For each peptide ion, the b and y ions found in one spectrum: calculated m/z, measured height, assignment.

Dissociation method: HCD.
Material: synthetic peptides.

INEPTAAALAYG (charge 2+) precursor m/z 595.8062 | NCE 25
228.1343 9 b2
239.1026 100 y2
310.1397 15 y3
357.1768 9 b3
423.2238 5 y4
494.2609 6 y5
565.2980 2 y6
626.3144 7 b6
636.3351 2 y7
697.3515 14 b7
768.3887 59 b8
834.4356 3 y9
881.4727 30 b9
952.5098 71 b10

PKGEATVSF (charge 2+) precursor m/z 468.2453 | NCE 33
166.0863 100 y1
226.1550 17 b2
253.1183 90 y2
283.1765 2 b3
292.6556 2 b6++
342.1898 1 b7++
352.1867 1 y3
385.7058 5 b8++
412.2191 10 b4
483.2562 11 b5
584.3038 32 b6
653.3141 7 y6
683.3723 36 b7
770.4043 15 b8
838.4305 1 y8

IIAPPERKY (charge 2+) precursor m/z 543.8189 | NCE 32
182.0812 10 y1
227.1754 55 b2
298.2125 12 b3
310.1761 3 y2
346.6899 9 y5++
395.2163 100 y6++
430.7349 23 y7++
466.2773 6 y3
487.2769 2 y8++
595.3198 3 y4
692.3726 63 y5
789.4254 91 y6
860.4625 97 y7
973.5466 9 y8

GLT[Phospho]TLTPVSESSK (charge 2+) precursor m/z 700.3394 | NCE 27
147.1128 7 y1
171.1128 5 b2
321.1768 8 y3
352.1268 8 b3
453.1745 4 b4
537.2515 12 y5
636.3199 3 y6
667.3062 5 b6
733.3727 93 y7
834.4203 100 y8
947.5044 33 y9
1048.5521 17 y10

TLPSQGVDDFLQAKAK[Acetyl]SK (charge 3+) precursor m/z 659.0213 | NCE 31
147.1128 5 y1
215.1390 19 b2
234.1448 8 y2
401.7427 3 y7++
404.2504 6 y3
458.2847 5 y8++
475.2875 12 y4
531.8190 11 y9++
589.3324 6 y10++
603.3824 9 y5
646.8459 19 y11++
674.4196 20 y6
696.3801 9 y12++
724.8908 56 y13++
788.9201 22 y14++
802.4781 14 y7
832.4361 64 y15++
880.9625 100 y16++
915.5622 9 y8
1062.6306 6 y9
1177.6576 6 y10
1292.6844 11 y11
1391.7529 3 y12
1448.7744 6 y13

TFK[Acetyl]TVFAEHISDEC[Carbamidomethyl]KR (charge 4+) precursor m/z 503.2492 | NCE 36
175.1190 26 y1
232.1259 9 y3++
249.1234 5 b2
303.2139 4 y2
348.8346 4 y8+++
397.6767 3 y6++
419.2289 13 b3
454.2187 4 y7++
463.2446 9 y3
464.5506 3 y11+++
520.2766 4 b4
522.7482 46 y8++
587.2695 17 y9++
592.2872 26 y4
622.7880 27 y10++
696.3223 65 y11++
707.3141 14 y5
745.8564 26 y12++
794.3461 100 y6
796.3803 21 y13++
907.4302 43 y7
1044.4891 20 y8
1173.5317 8 y9

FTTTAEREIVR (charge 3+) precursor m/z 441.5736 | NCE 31
175.1190 9 y1
249.1234 6 b2
336.7112 4 y5++
387.2714 2 y3
401.2325 2 y6++
436.7511 7 y7++
487.2749 18 y8++
537.7988 100 y9++
588.3226 65 y10++

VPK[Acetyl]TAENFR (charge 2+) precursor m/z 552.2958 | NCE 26
197.1284 2 b2
367.2340 5 b3
436.2303 1 y3
454.2352 4 y7++
468.2816 1 b4
502.7616 100 y8++
565.2729 2 y4
636.3100 5 y5
737.3577 12 y6
907.4632 9 y7
1004.5160 2 y8

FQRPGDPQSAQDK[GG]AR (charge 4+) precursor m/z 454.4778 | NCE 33
175.1190 21 y1
246.1561 33 y2
276.1343 12 b2
297.1544 6 y7+++
351.1719 25 b6++
366.1934 6 y5++
372.1915 3 y9+++
399.6983 12 b7++
401.7119 2 y6++
432.2354 18 b3
445.2279 3 y7++
463.7276 20 b8++
488.2939 35 y3
507.2436 17 b9++
529.2881 5 b4
557.7836 9 y9++
586.3096 41 b5
603.3209 72 y4
701.3365 100 b6
731.3795 58 y5
798.3893 6 b7
802.4166 13 y6
889.4486 27 y7
926.4479 5 b8
1017.5072 5 y8

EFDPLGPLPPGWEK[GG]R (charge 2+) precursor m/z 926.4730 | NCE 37
175.1190 7 y1
277.1183 2 b2
392.1452 4 b3
417.2568 15 y2
489.1980 2 b4
492.2565 31 y7++
546.2994 3 y3
602.2820 2 b5
659.3035 7 b6
730.9041 2 y12++
732.3787 3 y4
789.4002 12 y5
869.4404 6 b8
886.4530 28 y6
966.4931 19 b9
983.5057 100 y7
1096.5898 6 y8
1193.6426 44 y9
1250.6641 42 y10
1363.7480 7 y11
1460.8009 7 y12